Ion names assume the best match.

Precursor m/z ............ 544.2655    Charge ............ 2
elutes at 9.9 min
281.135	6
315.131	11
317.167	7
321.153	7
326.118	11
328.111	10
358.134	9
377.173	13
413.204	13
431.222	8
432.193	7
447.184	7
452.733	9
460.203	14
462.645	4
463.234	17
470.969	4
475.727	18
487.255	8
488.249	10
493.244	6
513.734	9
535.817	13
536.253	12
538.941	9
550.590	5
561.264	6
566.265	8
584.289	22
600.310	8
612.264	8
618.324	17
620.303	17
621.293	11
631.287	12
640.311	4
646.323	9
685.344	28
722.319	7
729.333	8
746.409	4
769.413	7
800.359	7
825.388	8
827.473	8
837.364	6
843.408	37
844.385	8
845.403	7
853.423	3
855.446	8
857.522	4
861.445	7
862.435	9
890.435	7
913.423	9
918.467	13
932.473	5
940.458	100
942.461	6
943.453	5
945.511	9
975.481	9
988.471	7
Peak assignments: y5 584.29; y6 685.34; y8 843.41; y9 940.46; b6 561.26; b9 913.42; y8-H2O 825.39; y8-H2O++ 413.20
Peptide: FPGTTGNTHR, probability 0.99
Modified residues: none
Elemental formula: C46H70N16O15
Error: -3.9 ppm
Share of listed intensity explained: 32%
Backbone bonds with an ion: 6 of 9
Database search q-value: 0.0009
Precursor neutral mass: 1086.516 Da

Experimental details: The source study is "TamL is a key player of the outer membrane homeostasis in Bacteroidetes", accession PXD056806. In terms of species, the sample is from Flavobacterium johnsoniae. Recorded for this sample: medium: CYE medium. Protease used: trypsin. The spectra were recorded on timsTOF Pro.